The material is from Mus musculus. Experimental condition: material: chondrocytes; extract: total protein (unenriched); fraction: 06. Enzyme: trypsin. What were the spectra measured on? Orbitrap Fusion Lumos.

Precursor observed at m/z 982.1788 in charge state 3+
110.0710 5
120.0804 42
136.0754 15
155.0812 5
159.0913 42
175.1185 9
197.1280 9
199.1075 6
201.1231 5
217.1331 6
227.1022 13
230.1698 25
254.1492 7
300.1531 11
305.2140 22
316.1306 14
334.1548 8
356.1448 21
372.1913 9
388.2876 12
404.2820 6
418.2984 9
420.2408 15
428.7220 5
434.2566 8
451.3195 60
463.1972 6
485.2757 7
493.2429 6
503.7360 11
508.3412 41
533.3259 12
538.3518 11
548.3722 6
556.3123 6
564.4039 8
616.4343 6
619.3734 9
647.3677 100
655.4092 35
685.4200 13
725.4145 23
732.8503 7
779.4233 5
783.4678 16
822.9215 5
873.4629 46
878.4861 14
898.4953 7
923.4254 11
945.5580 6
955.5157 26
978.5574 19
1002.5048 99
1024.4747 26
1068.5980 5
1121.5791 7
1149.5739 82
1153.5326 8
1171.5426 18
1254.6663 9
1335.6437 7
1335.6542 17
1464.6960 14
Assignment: [+304.2071]-DLNPEEFWEIIGELGDGAFGK[+304.2071] 0.99
Formula: C123[13C]14H204N26[15N]4O41
Precursor mass error: -0.2 ppm
From protein: STE20-like serine/threonine-protein kinase (Slk, O54988)
Residues: 27-47
Taxon: Mus musculus
Observed mass: 2943.515 Da
Order taken from the database: P4-E5, G12-E13, G17-A18
Peak annotations:
110.0710 5 ?
120.0804 42 Imm-F
136.0754 15 ?
155.0812 5 ?
159.0913 42 Imm-W
175.1185 9 ?
197.1280 9 ?
199.1075 6 internal PE-CO
201.1231 5 ?
217.1331 6 ?
227.1022 13 internal PE
230.1698 25 ?
254.1492 7 ?
300.1531 11 internal IGE
305.2140 22 whole tag
316.1306 14 internal WE
334.1548 8 internal FW
356.1448 21 internal PEE
372.1913 9 ?
388.2876 12 ?
404.2820 6 ?
418.2984 9 ?
420.2408 15 b1
428.7220 5 ?
434.2566 8 ?
451.3195 60 y1
463.1972 6 internal EFW
485.2757 7 ?
493.2429 6 ?
503.7360 11 ?
508.3412 41 y2
533.3259 12 b2
538.3518 11 ?
548.3722 6 ?
556.3123 6 ?
564.4039 8 ?
616.4343 6 ?
619.3734 9 a3
647.3677 100 b3
655.4092 35 y3
685.4200 13 ?
725.4145 23 ?
732.8503 7 ?
779.4233 5 ?
783.4678 16 y5
822.9215 5 ?
873.4629 46 b5
878.4861 14 ?
898.4953 7 y6
923.4254 11 ?
945.5580 6 ?
955.5157 26 y7
978.5574 19 ?
1002.5048 99 b6
1024.4747 26 ?
1068.5980 5 y8
1121.5791 7 a7
1149.5739 82 b7
1153.5326 8 ?
1171.5426 18 ?
1254.6663 9 y10
1335.6437 7 ?
1335.6542 17 b8
1464.6960 14 b9